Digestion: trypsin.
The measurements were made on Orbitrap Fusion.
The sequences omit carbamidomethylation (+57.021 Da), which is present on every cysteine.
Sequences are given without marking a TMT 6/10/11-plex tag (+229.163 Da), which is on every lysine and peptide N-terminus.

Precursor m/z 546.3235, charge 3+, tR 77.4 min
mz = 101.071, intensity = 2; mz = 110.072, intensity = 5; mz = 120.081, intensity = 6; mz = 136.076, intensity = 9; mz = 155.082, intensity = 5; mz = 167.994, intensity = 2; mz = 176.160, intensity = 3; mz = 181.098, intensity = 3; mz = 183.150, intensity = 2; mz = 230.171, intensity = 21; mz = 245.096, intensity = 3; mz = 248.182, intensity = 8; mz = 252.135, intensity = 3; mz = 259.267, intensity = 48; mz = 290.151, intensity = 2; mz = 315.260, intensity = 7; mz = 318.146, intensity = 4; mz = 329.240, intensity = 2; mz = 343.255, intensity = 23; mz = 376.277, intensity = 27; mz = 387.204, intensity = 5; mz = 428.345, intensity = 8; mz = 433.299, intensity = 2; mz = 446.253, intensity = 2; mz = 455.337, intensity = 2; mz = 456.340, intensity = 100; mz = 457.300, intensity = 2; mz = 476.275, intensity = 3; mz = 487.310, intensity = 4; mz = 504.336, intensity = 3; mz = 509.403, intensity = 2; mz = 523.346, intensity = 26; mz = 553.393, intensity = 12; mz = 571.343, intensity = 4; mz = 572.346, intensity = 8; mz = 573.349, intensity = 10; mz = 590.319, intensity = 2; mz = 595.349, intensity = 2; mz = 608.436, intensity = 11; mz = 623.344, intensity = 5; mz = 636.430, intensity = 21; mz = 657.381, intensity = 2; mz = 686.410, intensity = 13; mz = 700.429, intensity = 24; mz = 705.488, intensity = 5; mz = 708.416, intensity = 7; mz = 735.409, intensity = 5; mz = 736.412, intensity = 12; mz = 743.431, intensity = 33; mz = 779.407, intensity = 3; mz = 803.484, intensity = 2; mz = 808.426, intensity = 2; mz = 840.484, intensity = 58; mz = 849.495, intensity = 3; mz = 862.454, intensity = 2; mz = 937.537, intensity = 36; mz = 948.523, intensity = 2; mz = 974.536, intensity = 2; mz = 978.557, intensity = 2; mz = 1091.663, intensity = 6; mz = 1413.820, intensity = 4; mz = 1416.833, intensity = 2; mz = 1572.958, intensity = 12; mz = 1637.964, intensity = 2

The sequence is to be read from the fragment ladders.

From precursor m/z 546.3235 and charge 3+, the neutral mass comes to 1635.949 Da.

y series read C-terminus first; origin at water plus a proton (19.018):
y1 376.277: +357.259 = K(+229.16)
y2 523.346: +147.069 = F
y3 686.410: +163.064 = Y
y4 743.431: +57.021 = G
y5 840.484: +97.053 = P
y6 937.537: +97.053 = P
Mass difference, last y ion to MH+: 699.42 = an unresolved gap

In the b series, reading runs from the N-terminus and begins at a proton (1.007):
b1 343.255: +342.248 = L/I with the terminal +229.16
b2 456.340: +113.085 = L/I
b3 553.393: +97.053 = P
b4 700.429: +147.036 = M(+15.99)

Spectrum assigned to LIPM(ox)PPGYFK (calc. 1635.946 Da). The steps do not tell L from I, so the letters chosen there are not shown by the ladders.

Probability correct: 0.99
Assignments: 120.081 = immonium F, 136.076 = immonium Y, 155.082 = internal PG, 230.171 = intact tag, 245.096 = internal PM(ox), 252.135 = internal PPG, 315.260 = a1, 318.146 = internal PGY, 343.255 = b1, 376.277 = y1, 428.345 = a2, 456.340 = b2, 523.346 = y2, 553.393 = b3, 636.430 = b4-CH4SO, 686.410 = y3, 700.429 = b4, 743.431 = y4, 840.484 = y5, 937.537 = y6